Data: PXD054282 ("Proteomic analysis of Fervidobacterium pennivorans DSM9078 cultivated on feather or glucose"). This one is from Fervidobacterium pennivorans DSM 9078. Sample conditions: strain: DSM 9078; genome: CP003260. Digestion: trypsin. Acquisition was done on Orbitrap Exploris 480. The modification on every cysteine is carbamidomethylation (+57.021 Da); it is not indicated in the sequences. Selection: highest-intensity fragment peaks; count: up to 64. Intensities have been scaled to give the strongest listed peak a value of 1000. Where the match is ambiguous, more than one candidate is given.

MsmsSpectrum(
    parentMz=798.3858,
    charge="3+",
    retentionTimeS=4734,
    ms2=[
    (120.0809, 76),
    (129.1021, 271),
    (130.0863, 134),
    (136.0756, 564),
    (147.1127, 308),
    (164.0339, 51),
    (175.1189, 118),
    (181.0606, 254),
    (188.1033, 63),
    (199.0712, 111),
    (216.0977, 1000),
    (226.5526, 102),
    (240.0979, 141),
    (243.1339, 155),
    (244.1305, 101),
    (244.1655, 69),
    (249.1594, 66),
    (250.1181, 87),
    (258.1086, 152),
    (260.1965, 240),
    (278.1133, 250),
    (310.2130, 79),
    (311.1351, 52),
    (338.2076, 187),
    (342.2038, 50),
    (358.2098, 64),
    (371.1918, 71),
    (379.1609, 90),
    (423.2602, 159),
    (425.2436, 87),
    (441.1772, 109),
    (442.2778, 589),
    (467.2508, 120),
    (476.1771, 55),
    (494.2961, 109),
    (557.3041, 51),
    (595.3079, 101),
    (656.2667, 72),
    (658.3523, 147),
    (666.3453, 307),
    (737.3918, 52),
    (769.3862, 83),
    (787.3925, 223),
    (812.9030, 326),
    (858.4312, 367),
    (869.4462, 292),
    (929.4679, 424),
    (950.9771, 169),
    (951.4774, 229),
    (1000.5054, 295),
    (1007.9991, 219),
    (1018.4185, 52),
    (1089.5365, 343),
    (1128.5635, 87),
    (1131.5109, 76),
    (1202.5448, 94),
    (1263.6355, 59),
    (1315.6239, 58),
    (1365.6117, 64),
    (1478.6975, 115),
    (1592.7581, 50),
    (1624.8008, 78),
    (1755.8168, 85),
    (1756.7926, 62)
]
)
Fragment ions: 147.1127: y1 +K; 260.1965: y2 +L; 423.2602: y3 +Y; 494.2961: y4 +A; 769.3862: y13^2+; 1624.8008: y14 +S; 812.9030: y14^2+; 869.4462: y15^2+ +I; 950.9771: y16^2+ +Y; 1007.9991: y17^2+ +N; 1089.5365: y18^2+ +Y; 216.0977: b2 +SQ; 379.1609: b3 +Y; 656.2667: b5 +NY; 129.1021: y1-H2O; 130.0863: y1-NH3; 467.2508: y8-NH3^2+; 199.0712: b2-NH3; 476.1771: b4-NH3; 188.1033: a2; 250.1181: int YN-CO; 278.1133: int YN; 342.2038: int EVL; 441.1772: int YNY; 136.0756: Imm-Y; 951.4774: y16^2+ isotope
Top candidate: SQYNYISAAECRDEVLAYLK
Estimated confidence: 99%
Molecular formula: C105H161N27O35S; Monoisotopic mass: 2392.1369 Da; Share of listed intensity explained: 52%; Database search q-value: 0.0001; Protein match: ABC-type nitrate/sulfonate/bicarbonate transport system, periplasmic component (Ferpe_0283, H9UA81); Residues: 270-289; Observed mass: 2392.136 Da